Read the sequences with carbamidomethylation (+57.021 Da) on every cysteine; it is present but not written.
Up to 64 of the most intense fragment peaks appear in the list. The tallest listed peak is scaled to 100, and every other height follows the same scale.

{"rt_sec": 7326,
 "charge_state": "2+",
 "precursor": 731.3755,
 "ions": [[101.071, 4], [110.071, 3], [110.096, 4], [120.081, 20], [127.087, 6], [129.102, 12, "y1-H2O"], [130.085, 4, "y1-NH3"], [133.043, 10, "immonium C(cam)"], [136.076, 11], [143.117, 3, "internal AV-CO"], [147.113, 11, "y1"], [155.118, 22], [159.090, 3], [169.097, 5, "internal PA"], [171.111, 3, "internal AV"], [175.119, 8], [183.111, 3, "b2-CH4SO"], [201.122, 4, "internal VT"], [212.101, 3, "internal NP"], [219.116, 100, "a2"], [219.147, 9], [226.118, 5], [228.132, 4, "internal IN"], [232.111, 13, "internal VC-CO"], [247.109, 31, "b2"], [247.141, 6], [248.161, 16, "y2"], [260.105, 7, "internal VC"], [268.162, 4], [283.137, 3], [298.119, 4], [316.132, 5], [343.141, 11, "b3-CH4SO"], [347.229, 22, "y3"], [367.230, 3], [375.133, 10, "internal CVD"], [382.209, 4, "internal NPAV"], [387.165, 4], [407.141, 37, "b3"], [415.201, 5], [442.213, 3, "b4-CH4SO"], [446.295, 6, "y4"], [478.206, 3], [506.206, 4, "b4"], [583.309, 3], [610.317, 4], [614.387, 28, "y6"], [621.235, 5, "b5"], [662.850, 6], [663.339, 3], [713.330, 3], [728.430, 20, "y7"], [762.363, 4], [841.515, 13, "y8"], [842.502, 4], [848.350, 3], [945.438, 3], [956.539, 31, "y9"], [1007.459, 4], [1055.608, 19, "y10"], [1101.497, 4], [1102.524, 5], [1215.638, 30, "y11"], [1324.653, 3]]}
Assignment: M[Oxidation]VCVDINPAVVTK (very high)
PTMs: oxidation on M1
Chemical formula: C62H108N16O20S2
Calculated monoisotopic mass: 1460.7367 Da
Mass error: -0.2 ppm
Share of listed intensity explained: 72%
Cleavages seen: 10 of 12
Precursor neutral mass: 1460.736 Da

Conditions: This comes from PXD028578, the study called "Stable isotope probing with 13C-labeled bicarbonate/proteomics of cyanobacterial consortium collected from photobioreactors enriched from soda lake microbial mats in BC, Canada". The sample: organism: cyanobacterial consortium (Candidatus Phormidium alkaliphilum with heterotrophic bacteria); material: cell pellet; treatment: 13C-bicarbonate (2% 13C); setting: stirred photobioreactor, 16:8 h light:dark. Protease used: trypsin. MS/MS on Q Exactive, fragmentation by HCD.